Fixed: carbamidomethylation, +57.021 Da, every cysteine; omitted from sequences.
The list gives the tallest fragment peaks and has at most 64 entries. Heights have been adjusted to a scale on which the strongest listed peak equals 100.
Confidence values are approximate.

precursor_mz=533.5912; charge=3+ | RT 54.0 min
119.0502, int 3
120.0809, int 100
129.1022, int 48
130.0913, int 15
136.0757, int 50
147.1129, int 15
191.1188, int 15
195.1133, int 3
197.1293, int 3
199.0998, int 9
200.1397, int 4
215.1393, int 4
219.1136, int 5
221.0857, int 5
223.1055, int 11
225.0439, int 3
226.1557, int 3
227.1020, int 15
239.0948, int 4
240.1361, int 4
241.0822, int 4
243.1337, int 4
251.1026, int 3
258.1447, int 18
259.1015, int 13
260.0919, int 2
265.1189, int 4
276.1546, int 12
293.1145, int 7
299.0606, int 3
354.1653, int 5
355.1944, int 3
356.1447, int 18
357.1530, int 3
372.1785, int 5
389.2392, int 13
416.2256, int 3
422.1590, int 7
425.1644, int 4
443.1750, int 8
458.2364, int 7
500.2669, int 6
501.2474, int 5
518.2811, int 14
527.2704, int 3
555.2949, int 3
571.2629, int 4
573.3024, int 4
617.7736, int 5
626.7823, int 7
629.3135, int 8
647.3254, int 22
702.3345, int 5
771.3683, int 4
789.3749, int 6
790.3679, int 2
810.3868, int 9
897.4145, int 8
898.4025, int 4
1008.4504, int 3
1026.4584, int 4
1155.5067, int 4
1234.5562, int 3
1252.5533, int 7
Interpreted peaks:
147.1129 → y1
276.1546 → y2
389.2392 → y3
518.2811 → y4
647.3254 → y5
810.3868 → y6
897.4145 → y7
1026.4584 → y8
1155.5067 → y9
1252.5533 → y10
626.7823 → y10 2+
219.1136 → b2
573.3024 → b5
702.3345 → b6
789.3749 → b7
129.1022 → y1-H2O
258.1447 → y2-H2O
500.2669 → y4-H2O
501.2474 → y4-NH3
629.3135 → y5-H2O
1008.4504 → y8-H2O
1234.5562 → y10-H2O
617.7736 → y10-H2O 2+
555.2949 → b5-H2O
771.3683 → b7-H2O
191.1188 → a2
200.1397 → AK internal
215.1393 → EL-CO internal
223.1055 → SY-CO internal
226.1557 → KP internal
227.1020 → PE internal
243.1337 → EL internal
251.1026 → SY internal
265.1189 → YE-CO internal
293.1145 → YE internal
354.1653 → EEL-H2O internal
355.1944 → KPE internal
356.1447 → PEE internal
372.1785 → EEL internal
443.1750 → PEES internal
120.0809 → imm(F)
136.0757 → imm(Y)
Possible peptides:
- FAKPEESYEELEK (0.99)
Calculated monoisotopic mass: 1597.7512 Da
Mass error: +0.4 ppm
Bond coverage: 11 of 12
Species: Streptococcus pneumoniae
Measured neutral mass: 1597.752 Da

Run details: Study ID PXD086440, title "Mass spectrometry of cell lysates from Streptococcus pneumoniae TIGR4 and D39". The study's record names Streptococcus pneumoniae TIGR4 and Streptococcus pneumoniae D39. Recorded for this sample: strain: TIGR4; genotype: wild type; material: cell lysate; extract: size-exclusion fractions 4-5, >10 kDa, SDS-PAGE band. Proteins were cut into peptides with trypsin. Acquired on Q Exactive HF.